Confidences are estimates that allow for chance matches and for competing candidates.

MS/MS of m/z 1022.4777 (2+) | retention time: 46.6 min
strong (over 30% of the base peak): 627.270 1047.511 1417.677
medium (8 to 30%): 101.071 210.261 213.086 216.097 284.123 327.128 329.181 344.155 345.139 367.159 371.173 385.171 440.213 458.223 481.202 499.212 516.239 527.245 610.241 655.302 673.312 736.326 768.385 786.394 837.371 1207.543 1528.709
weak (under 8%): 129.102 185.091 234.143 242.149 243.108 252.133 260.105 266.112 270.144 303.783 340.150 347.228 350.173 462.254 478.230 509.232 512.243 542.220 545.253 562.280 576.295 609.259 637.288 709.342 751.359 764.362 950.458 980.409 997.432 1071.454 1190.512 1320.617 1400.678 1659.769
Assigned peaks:
101.071  imm. Q
129.102  y1-H2O+
185.091  a2+
213.086  b2+
216.097  int. TN
234.143  y2+
243.108  int. NQ
252.133  int. PAT-H2O
266.112  b3-H2O+
270.144  int. PAT
284.123  b3+
344.155  int. TNQ
347.228  y3+
367.159  b4-H2O+
371.173  int. PIC[Carbamidomethyl]
385.171  b4+
462.254  y4+
481.202  b5-H2O+
499.212  b5+
512.243  int. PATNQ
576.295  y5+
609.259  b6-H2O+
610.241  b6-NH3+
627.270  b6+
709.342  y12++
736.326  y6+
764.362  y13-H2O++
837.371  y7+
950.458  y8+
980.409  b9-NH3+
997.432  b9+
1047.511  y9+
1190.512  y10-NH3+
1207.543  y10+
1320.617  y11+
1417.677  y12+
1528.709  y13-NH3+
1659.769  y14+
Best hit: DPATNQPIC[Carbamidomethyl]PLTC[Carbamidomethyl]NDLSK
Conf.: firm
Other possibilities: nothing close
Molecular formula: C84H138N24O31S2
Theoretical neutral mass: 2042.9401 Da
Bond coverage: 15 of 17
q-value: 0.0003
Observed mass: 2042.941 Da

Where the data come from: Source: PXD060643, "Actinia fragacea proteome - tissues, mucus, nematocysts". The sample is from Actinia fragacea. Sample details: extract: SDT buffer protein extract, trypsin digest. The digestion used trypsin. Instrument: Q Exactive HF (fragmentation by HCD).